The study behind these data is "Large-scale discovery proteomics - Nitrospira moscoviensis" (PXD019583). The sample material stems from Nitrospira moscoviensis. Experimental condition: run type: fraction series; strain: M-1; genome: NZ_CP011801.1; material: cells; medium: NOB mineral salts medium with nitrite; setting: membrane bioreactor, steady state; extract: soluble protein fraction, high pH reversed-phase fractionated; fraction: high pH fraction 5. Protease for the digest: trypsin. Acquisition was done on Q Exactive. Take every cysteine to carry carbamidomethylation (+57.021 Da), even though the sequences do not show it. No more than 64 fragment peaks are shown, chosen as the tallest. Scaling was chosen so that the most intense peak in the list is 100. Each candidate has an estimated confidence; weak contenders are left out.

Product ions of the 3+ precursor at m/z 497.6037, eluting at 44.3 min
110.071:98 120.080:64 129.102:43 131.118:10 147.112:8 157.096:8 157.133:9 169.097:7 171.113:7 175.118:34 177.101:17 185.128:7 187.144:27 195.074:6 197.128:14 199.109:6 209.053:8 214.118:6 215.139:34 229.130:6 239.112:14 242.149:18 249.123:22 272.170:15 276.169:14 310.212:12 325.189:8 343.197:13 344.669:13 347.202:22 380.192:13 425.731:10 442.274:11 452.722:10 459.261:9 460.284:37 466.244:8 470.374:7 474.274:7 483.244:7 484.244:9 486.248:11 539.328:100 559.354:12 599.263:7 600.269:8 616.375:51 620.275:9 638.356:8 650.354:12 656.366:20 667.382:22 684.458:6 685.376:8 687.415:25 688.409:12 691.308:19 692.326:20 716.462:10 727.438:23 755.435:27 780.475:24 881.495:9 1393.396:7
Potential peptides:
1. [Gln->pyro-Glu]-QKHGADAIAGVITAR 0.99
Modified residues: cyclisation to pyroglutamate on the N-terminus
Molecular formula: C64H107N21O20
Explained intensity: 30%
Cleavages seen: 8 of 14
Source protein: Putative NADH-quinone oxidoreductase, subunit G (NITMOv2_0163, A0A0K2G6N0)
Location: 328-342
Organism: Nitrospira moscoviensis
Measured neutral mass: 1489.789 Da
Residues the ladder does not order: Q1-D6, T13-A14
Assigned peaks:
110.071 98 Imm-H
120.080 64 unknown
129.102 43 unknown
131.118 10 unknown
147.112 8 unknown
157.096 8 unknown
157.133 9 unknown
169.097 7 unknown
171.113 7 unknown
175.118 34 y1
177.101 17 unknown
185.128 7 unknown
187.144 27 unknown
195.074 6 unknown
197.128 14 unknown
199.109 6 unknown
209.053 8 unknown
214.118 6 unknown
215.139 34 unknown
229.130 6 y2-NH3
239.112 14 unknown
242.149 18 int. IAG
249.123 22 unknown
272.170 15 unknown
276.169 14 unknown
310.212 12 unknown
325.189 8 unknown
343.197 13 unknown
344.669 13 unknown
347.202 22 y3
380.192 13 unknown
425.731 10 unknown
442.274 11 y4-H2O
452.722 10 unknown
459.261 9 unknown
460.284 37 y4
466.244 8 unknown
470.374 7 unknown
474.274 7 unknown
483.244 7 unknown
484.244 9 unknown
486.248 11 unknown
539.328 100 unknown
559.354 12 y5
599.263 7 unknown
600.269 8 unknown
616.375 51 y6
620.275 9 b6
638.356 8 unknown
650.354 12 unknown
656.366 20 unknown
667.382 22 unknown
684.458 6 unknown
685.376 8 unknown
687.415 25 y7
688.409 12 unknown
691.308 19 b7
692.326 20 unknown
716.462 10 unknown
727.438 23 unknown
755.435 27 unknown
780.475 24 unknown
881.495 9 unknown
1393.396 7 unknown